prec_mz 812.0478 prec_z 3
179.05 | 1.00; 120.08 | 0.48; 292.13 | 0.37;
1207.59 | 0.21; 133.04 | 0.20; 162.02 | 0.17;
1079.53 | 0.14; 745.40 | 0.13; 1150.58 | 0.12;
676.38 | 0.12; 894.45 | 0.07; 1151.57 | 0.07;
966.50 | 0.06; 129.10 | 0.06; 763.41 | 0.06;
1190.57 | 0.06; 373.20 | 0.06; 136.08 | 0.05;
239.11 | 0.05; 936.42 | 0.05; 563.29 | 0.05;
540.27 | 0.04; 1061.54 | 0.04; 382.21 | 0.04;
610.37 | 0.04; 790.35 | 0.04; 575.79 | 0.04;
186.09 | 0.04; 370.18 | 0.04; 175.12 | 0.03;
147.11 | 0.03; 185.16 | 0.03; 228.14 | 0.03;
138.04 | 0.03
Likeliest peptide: HTGPGILSMANAGPGTNGSQFFIC[+57.0215]
Assignment confidence: highly likely, 90%
Next best: none in contention
Calculated monoisotopic mass: 2433.1206 Da
Intensity explained: 81%
Termini: one end was not made by the enzyme
Assigned peaks: 179.05 = y1; 292.13 = y2; 239.11 = b2; 563.29 = b6; 676.38 = b7; 763.41 = b8; 382.21 = b8++; 894.45 = b9; 1079.53 = b11; 540.27 = b11++; 1150.58 = b12; 575.79 = b12++; 1207.59 = b13; 745.40 = b8-H2O; 373.20 = b8-H2O++; 1190.57 = b13-NH3; 186.09 = int. AN; 120.08 = immonium F; 133.04 = immonium C(cam)

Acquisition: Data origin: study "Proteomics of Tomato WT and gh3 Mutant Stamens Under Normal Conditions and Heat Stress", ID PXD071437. Taxon: Solanum lycopersicum. Sample conditions: strain: Micro-Tom; material: stamens from 10 mm floral buds. The peptides result from digestion with trypsin. Recorded on Q Exactive.